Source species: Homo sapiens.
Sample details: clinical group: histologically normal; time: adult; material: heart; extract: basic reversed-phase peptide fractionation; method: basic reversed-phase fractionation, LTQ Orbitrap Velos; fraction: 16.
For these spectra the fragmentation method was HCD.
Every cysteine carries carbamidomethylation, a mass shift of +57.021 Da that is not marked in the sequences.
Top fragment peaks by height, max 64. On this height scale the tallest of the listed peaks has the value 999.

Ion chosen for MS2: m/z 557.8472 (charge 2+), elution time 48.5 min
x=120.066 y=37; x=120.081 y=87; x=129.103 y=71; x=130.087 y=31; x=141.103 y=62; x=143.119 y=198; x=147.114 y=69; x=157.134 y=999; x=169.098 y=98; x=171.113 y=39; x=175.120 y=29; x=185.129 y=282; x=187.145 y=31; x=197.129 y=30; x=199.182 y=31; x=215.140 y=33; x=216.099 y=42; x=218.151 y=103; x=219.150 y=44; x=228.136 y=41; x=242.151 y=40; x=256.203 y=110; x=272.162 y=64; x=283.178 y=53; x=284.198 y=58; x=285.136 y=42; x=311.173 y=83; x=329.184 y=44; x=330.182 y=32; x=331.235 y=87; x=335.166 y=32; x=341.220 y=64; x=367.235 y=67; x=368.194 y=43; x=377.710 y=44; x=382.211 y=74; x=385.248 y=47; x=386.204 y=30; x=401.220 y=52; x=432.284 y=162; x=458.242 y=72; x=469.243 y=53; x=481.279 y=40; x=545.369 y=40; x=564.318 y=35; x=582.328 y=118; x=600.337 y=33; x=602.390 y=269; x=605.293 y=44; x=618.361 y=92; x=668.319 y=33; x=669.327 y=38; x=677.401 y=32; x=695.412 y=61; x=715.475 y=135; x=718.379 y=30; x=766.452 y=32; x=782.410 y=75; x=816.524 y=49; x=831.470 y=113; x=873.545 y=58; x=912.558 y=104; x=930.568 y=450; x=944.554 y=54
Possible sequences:
1. ALGGTIGLTIAK | confident
Theoretical neutral mass: 1113.6758 Da; Error: +3.7 ppm; Bonds covered: 10 of 11; From protein: NAD(P) transhydrogenase, mitochondrial (NNT, Q13423); Residues: 681-692; Taxon: Homo sapiens; Neutral mass: 1113.680 Da; Order taken from the database: A1-L2
Labelled peaks:
- 147.114: y1+ +K
- 218.151: y2+ +A
- 331.235: y3+ +I
- 432.284: y4+ +T
- 545.369: y5+ +L
- 602.390: y6+ +G
- 715.475: y7+ +I
- 816.524: y8+ +T
- 873.545: y9+ +G
- 930.568: y10+ +G
- 185.129: b2+ +AL
- 242.151: b3+ +G
- 129.103: y1-H2O+
- 130.087: y1-NH3+
- 912.558: y10-H2O+
- 382.211: b5-H2O+
- 766.452: b9-H2O+
- 157.134: a2+
- 143.119: internal LG-CO
- 171.113: internal LG
- 187.145: internal TI-CO
- 197.129: internal TI-H2O
- 215.140: internal TI
- 216.099: internal GGT
- 228.136: internal LGG
- 272.162: internal GTI
- 284.198: internal IGL
- 329.184: internal LGGT
- 385.248: internal TIGL